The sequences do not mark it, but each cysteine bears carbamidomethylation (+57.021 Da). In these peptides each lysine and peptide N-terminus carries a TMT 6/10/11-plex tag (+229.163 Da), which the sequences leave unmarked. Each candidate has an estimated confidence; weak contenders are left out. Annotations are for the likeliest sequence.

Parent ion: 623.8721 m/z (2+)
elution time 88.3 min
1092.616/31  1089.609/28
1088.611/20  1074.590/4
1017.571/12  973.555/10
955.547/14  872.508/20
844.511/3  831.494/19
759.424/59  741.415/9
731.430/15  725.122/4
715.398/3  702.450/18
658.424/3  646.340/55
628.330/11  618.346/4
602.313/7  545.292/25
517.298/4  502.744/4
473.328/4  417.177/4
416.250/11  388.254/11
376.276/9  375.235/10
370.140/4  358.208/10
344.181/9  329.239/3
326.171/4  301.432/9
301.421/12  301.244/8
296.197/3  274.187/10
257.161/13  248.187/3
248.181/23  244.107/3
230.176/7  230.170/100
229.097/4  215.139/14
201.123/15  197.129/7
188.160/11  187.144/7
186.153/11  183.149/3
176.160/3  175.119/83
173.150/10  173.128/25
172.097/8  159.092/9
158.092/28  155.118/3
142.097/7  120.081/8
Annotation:
* 175.119 = y1 +R
* 274.187 = y2 +V
* 375.235 = y3 +T
* 702.450 = y6 +TLL
* 831.494 = y7 +E
* 416.250 = b1 +W
* 545.292 = b2 +E
* 646.340 = b3 +T
* 759.424 = b4 +L
* 872.508 = b5 +L
* 973.555 = b6 +T
* 158.092 = y1-NH3
* 257.161 = y2-NH3
* 358.208 = y3-NH3
* 628.330 = b3-H2O
* 741.415 = b4-H2O
* 955.547 = b6-H2O
* 388.254 = a1
* 517.298 = a2
* 618.346 = a3
* 731.430 = a4
* 844.511 = a5
* 173.128 = internal-TV-CO
* 187.144 = internal-TL-CO
* 197.129 = internal-TL-H2O
* 201.123 = internal-TV
* 215.139 = internal-TL
* 326.171 = internal-ETL-H2O
* 344.181 = internal-ETL
* 159.092 = imm(W)
* 230.170 = cleaved tag
Best match: WETLLTVR (confidence 0.99)
Modified residues: only the fixed ones
Molecular formula: C55[13C]4H96N13[15N]O15
Precursor error: +1.0 ppm
Explained intensity: 70%
Source protein: Protein Aster-B (Gramd1b, Q80TI0)
Protein positions: 145-152
Taxon: Mus musculus
Measured neutral mass: 1245.730 Da
Order not shown by the fragments: none

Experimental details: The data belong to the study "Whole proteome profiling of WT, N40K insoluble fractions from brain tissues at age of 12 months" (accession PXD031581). The sample comes from Mus musculus. Digestion: trypsin. Recorded with HCD fragmentation (instrument: Q Exactive HF).